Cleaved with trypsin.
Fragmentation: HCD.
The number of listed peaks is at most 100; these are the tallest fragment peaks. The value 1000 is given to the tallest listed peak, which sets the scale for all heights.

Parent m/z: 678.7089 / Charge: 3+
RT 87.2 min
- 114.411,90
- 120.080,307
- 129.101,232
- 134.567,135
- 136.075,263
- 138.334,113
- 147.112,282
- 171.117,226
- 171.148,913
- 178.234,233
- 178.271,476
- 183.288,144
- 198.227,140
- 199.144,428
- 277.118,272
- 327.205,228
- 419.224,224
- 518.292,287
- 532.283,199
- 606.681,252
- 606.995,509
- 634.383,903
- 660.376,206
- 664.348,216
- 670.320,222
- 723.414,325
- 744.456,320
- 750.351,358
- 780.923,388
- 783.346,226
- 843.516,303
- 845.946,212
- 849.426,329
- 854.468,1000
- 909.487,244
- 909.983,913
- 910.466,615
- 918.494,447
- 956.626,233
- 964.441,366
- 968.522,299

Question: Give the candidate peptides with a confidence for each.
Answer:
* VVQFDAGSHHLVLLSNLGK (99%)

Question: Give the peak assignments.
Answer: F immonium (120.080), y1-H2O (129.101), y1 (147.112), a2 (171.148), b2 (199.144), b3 (327.205), y5 (518.292), y14++ (723.414), y7 (744.456), y15++ (780.923), y8 (843.516), y16-NH3++ (845.946), y16++ (854.468), y17-H2O++ (909.487), y17-NH3++ (909.983), y17++ (918.494), y9 (956.626)